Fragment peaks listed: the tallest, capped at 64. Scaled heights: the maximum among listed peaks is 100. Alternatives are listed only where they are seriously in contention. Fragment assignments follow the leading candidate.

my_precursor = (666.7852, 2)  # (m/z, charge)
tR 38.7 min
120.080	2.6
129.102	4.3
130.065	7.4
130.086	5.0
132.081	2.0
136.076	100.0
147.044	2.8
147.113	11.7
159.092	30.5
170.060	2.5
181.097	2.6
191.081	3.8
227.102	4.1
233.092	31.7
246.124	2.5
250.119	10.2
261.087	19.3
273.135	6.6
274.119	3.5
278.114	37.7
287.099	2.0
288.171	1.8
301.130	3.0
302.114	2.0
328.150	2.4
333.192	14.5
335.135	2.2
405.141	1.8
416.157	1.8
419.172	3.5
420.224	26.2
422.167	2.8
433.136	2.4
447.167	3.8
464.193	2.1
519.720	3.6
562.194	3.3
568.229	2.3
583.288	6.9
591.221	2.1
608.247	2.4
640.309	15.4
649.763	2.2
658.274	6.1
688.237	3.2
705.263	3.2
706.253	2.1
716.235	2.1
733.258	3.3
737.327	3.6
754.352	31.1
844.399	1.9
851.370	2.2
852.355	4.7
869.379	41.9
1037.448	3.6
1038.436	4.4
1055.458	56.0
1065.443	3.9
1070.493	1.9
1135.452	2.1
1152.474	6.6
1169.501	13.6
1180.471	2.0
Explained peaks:
* 129.102 = y1-18
* 130.086 = y1-17
* 136.076 = immonium Y
* 147.113 = y1
* 159.092 = immonium W
* 246.124 = int SW-28
* 250.119 = a2
* 261.087 = b2-17
* 273.135 = int NW-28
* 274.119 = int SW
* 278.114 = b2
* 287.099 = int DNG
* 301.130 = int NW
* 302.114 = int WD
* 333.192 = y2
* 335.135 = int NGY
* 416.157 = int NWD
* 420.224 = y3
* 422.167 = int NGYS
* 447.167 = b3-17
* 464.193 = b3
* 519.720 = y8-17^2
* 562.194 = b4-17
* 583.288 = y4
* 640.309 = y5
* 658.274 = prec-17^2
* 733.258 = b6-17
* 737.327 = y6-17
* 754.352 = y6
* 851.370 = y7-18
* 852.355 = y7-17
* 869.379 = y7
* 1037.448 = y8-18
* 1038.436 = y8-17
* 1055.458 = y8
* 1152.474 = y9-17
* 1169.501 = y9
ID: YNWDNGYSWK [99%]
Mods: none; Chemical formula: C63H77N15O18; Theoretical neutral mass: 1331.5571 Da; Precursor mass error: -0.9 ppm; Intensity explained: 83%; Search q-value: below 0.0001; Observed mass: 1331.556 Da

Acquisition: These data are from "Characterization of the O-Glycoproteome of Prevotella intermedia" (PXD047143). The sample analysed here came from Prevotella intermedia ATCC 25611 = DSM 20706. The proteins underwent trypsin digestion. The mass spectrometer used for acquisition was Orbitrap Fusion Lumos.